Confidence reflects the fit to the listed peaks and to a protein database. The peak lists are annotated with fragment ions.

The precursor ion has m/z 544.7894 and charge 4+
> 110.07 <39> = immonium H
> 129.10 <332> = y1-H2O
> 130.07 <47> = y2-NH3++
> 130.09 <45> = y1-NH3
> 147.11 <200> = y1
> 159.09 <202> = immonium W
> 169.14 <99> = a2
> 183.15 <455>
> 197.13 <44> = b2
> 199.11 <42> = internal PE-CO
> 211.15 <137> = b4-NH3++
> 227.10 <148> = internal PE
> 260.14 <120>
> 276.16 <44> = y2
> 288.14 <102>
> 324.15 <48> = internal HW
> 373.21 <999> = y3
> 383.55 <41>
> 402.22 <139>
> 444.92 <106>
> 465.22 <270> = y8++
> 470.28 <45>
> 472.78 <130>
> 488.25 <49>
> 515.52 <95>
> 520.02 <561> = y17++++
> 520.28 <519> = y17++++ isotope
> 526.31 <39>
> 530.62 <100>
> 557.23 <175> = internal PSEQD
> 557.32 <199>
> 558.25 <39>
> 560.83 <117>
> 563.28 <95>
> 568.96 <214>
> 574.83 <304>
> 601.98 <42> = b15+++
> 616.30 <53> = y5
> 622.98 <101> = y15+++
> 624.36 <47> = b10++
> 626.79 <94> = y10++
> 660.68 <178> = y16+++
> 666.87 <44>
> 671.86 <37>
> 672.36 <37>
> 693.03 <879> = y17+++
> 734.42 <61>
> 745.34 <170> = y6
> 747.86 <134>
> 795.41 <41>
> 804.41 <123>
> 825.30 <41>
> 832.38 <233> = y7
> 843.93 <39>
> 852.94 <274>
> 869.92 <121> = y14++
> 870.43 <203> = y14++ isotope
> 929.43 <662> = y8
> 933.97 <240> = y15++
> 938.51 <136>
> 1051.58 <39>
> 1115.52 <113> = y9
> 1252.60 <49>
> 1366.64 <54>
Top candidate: VPIKMQVKHWPSEQDPEK (confidence 0.99)
Intensity explained: 67% | Organism: Homo sapiens | Measured neutral mass: 2175.128 Da

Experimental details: Sample: Homo sapiens. Digest: trypsin. Tandem mass spectra were obtained by HCD.